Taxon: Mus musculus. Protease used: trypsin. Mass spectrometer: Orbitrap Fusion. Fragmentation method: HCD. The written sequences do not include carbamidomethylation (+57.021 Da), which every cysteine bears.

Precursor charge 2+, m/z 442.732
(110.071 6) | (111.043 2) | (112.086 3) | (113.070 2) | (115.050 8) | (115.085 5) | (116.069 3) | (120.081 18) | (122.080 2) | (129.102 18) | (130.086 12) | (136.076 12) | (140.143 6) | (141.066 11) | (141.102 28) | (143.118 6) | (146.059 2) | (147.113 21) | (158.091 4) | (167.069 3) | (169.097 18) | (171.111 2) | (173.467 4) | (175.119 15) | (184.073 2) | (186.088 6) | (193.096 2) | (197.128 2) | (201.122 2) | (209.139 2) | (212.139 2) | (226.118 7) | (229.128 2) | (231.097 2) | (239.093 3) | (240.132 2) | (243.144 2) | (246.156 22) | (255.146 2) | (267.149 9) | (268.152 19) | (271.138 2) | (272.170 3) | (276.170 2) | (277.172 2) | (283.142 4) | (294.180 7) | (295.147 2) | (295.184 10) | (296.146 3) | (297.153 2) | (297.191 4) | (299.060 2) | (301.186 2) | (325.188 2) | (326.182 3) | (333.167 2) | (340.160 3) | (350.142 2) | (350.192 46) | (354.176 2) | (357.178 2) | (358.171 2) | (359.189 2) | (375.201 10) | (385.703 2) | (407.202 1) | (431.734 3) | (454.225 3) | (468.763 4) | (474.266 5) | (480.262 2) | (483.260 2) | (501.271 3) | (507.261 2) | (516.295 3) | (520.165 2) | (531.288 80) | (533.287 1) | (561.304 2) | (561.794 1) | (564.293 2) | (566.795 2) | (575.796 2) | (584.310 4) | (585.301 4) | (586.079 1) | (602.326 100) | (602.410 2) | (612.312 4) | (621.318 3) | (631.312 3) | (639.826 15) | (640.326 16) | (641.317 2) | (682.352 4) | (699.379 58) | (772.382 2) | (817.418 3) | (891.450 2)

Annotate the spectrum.
y1 +R = 175.12 | y2 +A = 246.16 | y3 +E = 375.20 | y4 +V = 474.27 | y5 +G = 531.29 | y6 +A = 602.33 | y7 +P = 699.38 | y7++ = 350.19 | b2 +GG = 115.05 | b3 +A = 186.09 | b4 +P = 283.14 | b5 +A = 354.18 | y2-NH3 = 229.13 | y3-NH3 = 358.17 | y6-H2O = 584.31 | y6-NH3 = 585.30 | y7-NH3 = 682.35 | a3 = 158.09 | a4 = 255.15 | a5 = 326.18 | internal AP-CO = 141.10 | internal AP = 169.10 | internal GAP = 226.12 | internal APA = 240.13 | internal GAPA = 297.15 | internal PAGV = 325.19 | internal AGVE = 357.18 | R-NH3 immonium = 112.09

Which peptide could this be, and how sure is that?
GGAPAGVEAR
Confidence in the match: very strong
Alternative assignments: nothing close

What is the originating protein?
Mitochondrial carrier homolog 1 (Mtch1, Q791T5), residues 30 to 39.

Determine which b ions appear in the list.
b2, b3, b4 and b5.

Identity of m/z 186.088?
Ion b3 is the peak at m/z 186.088: the first 3 residues (GGA), charge 1+.

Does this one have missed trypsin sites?
Zero.